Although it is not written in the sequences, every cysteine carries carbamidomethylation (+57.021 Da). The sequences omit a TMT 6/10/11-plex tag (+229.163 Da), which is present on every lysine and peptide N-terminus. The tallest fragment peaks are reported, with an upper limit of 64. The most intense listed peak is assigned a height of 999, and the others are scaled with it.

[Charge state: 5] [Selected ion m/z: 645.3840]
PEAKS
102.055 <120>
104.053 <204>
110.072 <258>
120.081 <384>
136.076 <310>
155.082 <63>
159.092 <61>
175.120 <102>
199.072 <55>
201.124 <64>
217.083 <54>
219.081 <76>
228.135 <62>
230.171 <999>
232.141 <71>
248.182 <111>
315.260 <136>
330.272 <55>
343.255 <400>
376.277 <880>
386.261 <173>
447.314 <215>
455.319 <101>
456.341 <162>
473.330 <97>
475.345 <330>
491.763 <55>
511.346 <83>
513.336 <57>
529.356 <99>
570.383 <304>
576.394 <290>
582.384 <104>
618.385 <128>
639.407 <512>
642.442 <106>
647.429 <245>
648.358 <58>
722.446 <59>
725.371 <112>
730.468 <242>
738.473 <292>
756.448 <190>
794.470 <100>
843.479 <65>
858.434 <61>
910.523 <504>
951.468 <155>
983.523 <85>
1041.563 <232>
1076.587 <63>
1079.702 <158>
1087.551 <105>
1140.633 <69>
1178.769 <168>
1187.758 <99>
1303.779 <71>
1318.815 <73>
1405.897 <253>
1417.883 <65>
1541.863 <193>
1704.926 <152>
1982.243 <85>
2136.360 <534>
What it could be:
1. IINADSEDPKYIINVKQFAK (confidence 99%)
Mods: only the fixed ones | Molecular formula: C137[13C]16H248N30[15N]4O40 | Calculated monoisotopic mass: 3221.8835 Da | Precursor mass error: +0.0 ppm | Neutral mass: 3221.884 Da | Residues the ladder does not order: A4-D5, E7-D8, P9-K10, I13-N14, Q17-F18
Assignments: [(376.277, "y(1)"), (447.314, "y(2)"), (722.446, "y(4)"), (1079.702, "y(5)"), (1178.769, "y(6)"), (1405.897, "y(8)"), (2136.360, "y(12)"), (343.255, "b(1)"), (456.341, "b(2)"), (570.383, "b(3)"), (756.448, "b(5)"), (843.479, "b(6)"), (1087.551, "b(8)"), (1541.863, "b(10)"), (1704.926, "b(11)"), (315.260, "a(1)"), (618.385, "PKY internal"), (102.055, "imm E"), (120.081, "imm F"), (136.076, "imm Y"), (230.171, "tag ion")]

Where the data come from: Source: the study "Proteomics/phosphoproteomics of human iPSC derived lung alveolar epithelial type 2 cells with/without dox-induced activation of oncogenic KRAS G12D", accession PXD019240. The analysed material came from Homo sapiens. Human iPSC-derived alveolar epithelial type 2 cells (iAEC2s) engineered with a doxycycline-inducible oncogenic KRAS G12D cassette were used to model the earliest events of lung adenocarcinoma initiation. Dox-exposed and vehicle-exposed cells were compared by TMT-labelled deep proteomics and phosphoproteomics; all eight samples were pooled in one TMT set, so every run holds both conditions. Conditions of this sample: strain: iPSC line with NKX2-1 GFP and SFTPC tdTomato reporters; material: iPSC-derived alveolar epithelial type 2 cells; genotype: doxycycline-inducible KRAS G12D in AAVS1; extract: whole proteome; tmt mix: doxycycline vs vehicle. Enzyme: trypsin. For these measurements the instrument was Q Exactive HF-X. Charge deconvolution was applied to those fragments whose charge was readable.